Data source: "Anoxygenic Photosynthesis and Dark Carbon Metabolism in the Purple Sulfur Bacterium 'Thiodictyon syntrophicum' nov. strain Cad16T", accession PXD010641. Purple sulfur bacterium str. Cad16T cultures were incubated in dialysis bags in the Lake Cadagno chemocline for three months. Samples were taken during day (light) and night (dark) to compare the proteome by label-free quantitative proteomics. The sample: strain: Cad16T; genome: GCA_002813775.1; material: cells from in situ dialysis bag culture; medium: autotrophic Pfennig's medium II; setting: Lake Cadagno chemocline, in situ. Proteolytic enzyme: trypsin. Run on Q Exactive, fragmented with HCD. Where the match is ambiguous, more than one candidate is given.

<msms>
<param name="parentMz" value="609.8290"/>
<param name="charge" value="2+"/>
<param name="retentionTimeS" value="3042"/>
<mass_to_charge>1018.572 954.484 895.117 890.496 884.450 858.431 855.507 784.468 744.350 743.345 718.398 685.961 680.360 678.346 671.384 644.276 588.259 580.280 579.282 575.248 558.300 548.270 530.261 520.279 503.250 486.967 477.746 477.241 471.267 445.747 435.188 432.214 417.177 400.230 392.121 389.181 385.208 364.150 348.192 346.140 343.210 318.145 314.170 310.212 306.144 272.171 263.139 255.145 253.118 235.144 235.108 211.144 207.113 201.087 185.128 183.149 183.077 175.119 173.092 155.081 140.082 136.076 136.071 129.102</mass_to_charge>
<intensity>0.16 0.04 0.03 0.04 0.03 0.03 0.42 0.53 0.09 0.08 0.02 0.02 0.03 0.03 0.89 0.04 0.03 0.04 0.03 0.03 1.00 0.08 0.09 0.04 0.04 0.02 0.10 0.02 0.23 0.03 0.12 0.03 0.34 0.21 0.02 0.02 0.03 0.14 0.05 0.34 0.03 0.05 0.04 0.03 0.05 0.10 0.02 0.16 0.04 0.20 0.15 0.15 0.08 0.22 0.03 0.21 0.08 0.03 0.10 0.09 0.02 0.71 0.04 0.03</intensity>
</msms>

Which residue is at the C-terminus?
Arginine, written R.

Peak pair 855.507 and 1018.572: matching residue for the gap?
The match is tyrosine (Y): gap 163.065, residue mass 163.063.

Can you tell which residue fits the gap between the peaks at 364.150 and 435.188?
The peaks are 71.038 apart, matching alanine (A) with residue mass 71.037.

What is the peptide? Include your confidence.
EAYALISAGAPR (high)

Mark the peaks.
558.300,y_6
671.384,y_7
136.076,imm Y
784.468,y_8
855.507,y_9
346.140,b_3-H2O
417.177,b_4-H2O
471.267,y_5
201.087,b_2
400.230,y_4
1018.572,y_10
255.145,y_2-NH3
235.108,internal AY
364.150,b_3
435.188,b_4
272.171,y_2
173.092,a_2
530.261,b_5-H2O
207.113,internal AY-CO
548.270,b_5
183.077,b_2-H2O
306.144,internal AYA
348.192,internal YAL
520.279,a_5
185.128,internal AL
858.431,b_9-H2O
343.210,y_3
175.119,y_1

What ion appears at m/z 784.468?
The ion observed at m/z 784.468 is y_8. It represents the last 8 residues (LISAGAPR), charge 1+.

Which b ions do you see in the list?
b2, b3, b4 and b5.